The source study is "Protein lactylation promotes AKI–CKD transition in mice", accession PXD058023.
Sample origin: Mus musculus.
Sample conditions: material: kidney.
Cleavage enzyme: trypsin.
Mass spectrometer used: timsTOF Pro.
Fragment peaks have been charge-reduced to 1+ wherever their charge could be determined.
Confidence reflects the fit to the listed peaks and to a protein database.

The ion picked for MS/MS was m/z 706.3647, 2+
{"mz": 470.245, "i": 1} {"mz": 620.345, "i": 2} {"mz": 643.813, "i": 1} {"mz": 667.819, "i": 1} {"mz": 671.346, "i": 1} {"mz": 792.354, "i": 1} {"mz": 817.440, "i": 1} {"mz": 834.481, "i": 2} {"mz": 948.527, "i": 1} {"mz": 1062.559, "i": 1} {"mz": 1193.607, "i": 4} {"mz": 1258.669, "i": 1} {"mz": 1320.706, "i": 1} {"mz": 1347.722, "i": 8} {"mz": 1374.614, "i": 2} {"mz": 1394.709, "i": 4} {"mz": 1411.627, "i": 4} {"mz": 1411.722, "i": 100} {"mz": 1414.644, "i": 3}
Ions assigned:
| m/z | ion |
|---|---|
| 620.345 | y5 |
| 834.481 | y6 |
| 948.527 | y7 |
| 1062.559 | y8 |
| 1193.607 | y9 |
Possible sequences:
1. AFMNNK(hib)FGLQR	toss-up, 40%